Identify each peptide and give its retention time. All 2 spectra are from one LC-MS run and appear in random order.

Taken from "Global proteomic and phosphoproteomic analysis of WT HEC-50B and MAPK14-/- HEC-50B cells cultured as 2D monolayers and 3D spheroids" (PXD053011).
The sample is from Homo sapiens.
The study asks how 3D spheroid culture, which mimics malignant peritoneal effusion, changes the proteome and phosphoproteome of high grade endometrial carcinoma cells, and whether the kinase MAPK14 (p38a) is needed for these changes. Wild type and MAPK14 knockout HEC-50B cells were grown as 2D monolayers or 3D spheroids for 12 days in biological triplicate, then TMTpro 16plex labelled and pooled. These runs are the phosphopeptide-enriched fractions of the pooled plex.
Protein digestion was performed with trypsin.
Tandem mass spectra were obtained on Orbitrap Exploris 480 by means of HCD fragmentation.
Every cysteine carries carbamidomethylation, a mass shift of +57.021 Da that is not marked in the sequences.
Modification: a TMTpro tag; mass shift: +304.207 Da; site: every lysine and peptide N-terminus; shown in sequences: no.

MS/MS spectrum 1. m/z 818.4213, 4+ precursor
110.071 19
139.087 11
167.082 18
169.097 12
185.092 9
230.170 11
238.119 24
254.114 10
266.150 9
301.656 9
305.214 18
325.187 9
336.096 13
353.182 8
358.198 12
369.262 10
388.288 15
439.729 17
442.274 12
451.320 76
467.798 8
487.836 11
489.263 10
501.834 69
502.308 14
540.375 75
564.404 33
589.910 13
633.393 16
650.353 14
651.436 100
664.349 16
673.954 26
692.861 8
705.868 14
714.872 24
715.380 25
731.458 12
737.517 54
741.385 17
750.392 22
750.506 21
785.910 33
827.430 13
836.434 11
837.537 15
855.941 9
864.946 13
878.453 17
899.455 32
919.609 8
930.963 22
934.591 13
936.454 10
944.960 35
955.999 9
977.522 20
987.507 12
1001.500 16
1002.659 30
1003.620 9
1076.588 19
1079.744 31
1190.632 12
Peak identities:
451.32	y1+
564.40	y2+
651.44	y3+
750.51	y4+
837.54	y5+
934.59	y6+
467.80	y6++
442.27	b1+
301.66	b2++
358.20	b3++
878.45	b4+
439.73	b4++
977.52	b5+
489.26	b5++
1076.59	b6+
1190.63	b8+
664.35	b9++
714.87	b10++
750.39	b11++
785.91	b12++
836.43	b13++
864.95	b14++
944.96	b15++
1001.50	b16++
1003.62	y7-H3PO4+
502.31	y7-H3PO4++
705.87	b10-H2O++
741.39	b11-H2O++
827.43	b13-H2O++
855.94	b14-H2O++
167.08	internal PS-H2O
169.10	internal PA
185.09	internal PS
336.10	internal PAS(ph)
110.07	immonium H
305.21	whole tag
715.38	b10++ isotope
Rank 1: HCLYVVGGHTAATGCLPAS(ph)PSVSLK
Reliability: 99%
Recorded at 59.2 min

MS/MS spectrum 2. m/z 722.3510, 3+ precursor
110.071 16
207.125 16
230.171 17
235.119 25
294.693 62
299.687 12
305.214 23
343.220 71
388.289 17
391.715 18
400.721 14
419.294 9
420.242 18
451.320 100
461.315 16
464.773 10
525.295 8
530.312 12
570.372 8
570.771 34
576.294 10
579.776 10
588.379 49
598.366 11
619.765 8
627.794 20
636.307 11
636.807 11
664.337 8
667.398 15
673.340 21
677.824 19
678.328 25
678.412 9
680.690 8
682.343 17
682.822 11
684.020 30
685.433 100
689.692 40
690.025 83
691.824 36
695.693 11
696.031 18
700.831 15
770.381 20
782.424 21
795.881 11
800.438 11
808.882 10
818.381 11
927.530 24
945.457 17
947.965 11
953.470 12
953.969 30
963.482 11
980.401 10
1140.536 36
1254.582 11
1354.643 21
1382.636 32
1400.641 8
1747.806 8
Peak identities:
451.32	y1+
588.38	y2+
294.69	y2++
685.43	y3+
343.22	y3++
927.53	y6+
700.83	y10++
461.32	b1+
598.37	b2+
299.69	b2++
619.77	b7++
667.40	b3-H3PO4+
782.42	b4-H3PO4+
391.72	b4-H3PO4++
1140.54	b7-H3PO4+
570.77	b7-H3PO4++
1254.58	b9-H3PO4+
627.79	b9-H3PO4++
1382.64	b10-H3PO4+
691.82	b10-H3PO4++
808.88	b12-H3PO4++
570.37	a2+
689.69	p-H3PO4+++
207.13	internal PH-CO
235.12	internal PH
110.07	immonium H
305.21	whole tag
690.03	p-H3PO4+++ isotope
Rank 1: RHS(ph)DENDGGQPHK
Reliability: 99%
Recorded at 21.0 min